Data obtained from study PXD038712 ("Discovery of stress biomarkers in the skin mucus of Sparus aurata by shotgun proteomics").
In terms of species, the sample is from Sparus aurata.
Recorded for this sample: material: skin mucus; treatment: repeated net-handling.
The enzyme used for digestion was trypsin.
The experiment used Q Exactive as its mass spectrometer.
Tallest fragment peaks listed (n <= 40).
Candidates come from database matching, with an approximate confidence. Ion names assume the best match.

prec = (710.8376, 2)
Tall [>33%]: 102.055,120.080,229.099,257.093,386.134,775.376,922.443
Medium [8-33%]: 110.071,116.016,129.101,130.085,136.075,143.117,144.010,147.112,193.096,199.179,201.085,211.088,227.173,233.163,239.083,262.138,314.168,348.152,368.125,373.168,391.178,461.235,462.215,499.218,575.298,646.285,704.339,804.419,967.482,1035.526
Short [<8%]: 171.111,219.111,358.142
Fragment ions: y1 = 147.11 | y2 = 262.14 | y3 = 391.18 | y4 = 462.22 | y5 = 575.30 | y6 = 704.34 | y7 = 775.38 | y8 = 922.44 | y9 = 1035.53 | b2 = 257.09 | b3 = 386.13 | b4 = 499.22 | b5 = 646.29 | y1-H2O = 129.10 | y1-NH3 = 130.09 | y3-H2O = 373.17 | b2-H2O = 239.08 | b3-H2O = 368.13 | a1 = 116.02 | a2 = 229.10 | a3 = 358.14 | internal AE = 201.09 | internal FA = 219.11 | internal AEL = 314.17 | internal FAE = 348.15 | internal ELFA = 461.24 | immonium E = 102.06 | immonium F = 120.08
Top candidate: C[Pyro-carbamidomethyl]LELFAELAEDK 0.75
Observed mass: 1419.661 Da